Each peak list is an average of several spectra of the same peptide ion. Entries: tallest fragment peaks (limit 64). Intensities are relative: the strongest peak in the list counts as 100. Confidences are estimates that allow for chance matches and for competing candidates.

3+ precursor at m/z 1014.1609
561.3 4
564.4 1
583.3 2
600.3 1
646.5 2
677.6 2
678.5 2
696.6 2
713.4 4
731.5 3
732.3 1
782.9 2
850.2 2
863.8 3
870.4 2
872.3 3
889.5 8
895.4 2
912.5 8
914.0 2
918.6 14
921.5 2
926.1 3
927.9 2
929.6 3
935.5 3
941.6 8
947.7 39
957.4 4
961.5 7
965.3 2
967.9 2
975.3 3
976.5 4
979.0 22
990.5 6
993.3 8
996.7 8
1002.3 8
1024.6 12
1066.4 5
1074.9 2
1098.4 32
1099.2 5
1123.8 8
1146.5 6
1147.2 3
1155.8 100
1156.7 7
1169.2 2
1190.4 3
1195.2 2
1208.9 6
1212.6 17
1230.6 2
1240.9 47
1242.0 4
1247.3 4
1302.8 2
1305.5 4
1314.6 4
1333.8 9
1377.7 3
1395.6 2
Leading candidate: SISSGEGIDM[Oxidation]PTAEALAFGTLLEEGHHVR
Reliability: probable
Close rivals: none
Mods: oxidation on M10
Elemental formula: C130H206N36O46S
Theoretical neutral mass: 3039.4608 Da
Intensity explained: 62%
Bond coverage: 10 of 28
Protein match: 2-oxoglutarate dehydrogenase, mitochondrial (kgd1, O74378)
Protein's organism: Schizosaccharomyces pombe
Annotated peaks: b6 (561.3), b14++ (696.6), b8-H2O (713.4), b8 (731.5), y26-H2O+++ (912.5), y26+++ (918.6), y27+++ (947.7), b10 (993.3), y19++ (1024.6), y20++ (1098.4), y21++ (1155.8), y22++ (1212.6), y23++ (1240.9), b25++ (1247.3), y25++ (1333.8)

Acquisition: Sample origin: Schizosaccharomyces pombe. Precursors were fragmented using CID. Fragment masses are of low resolution, good to about 0.5 m/z.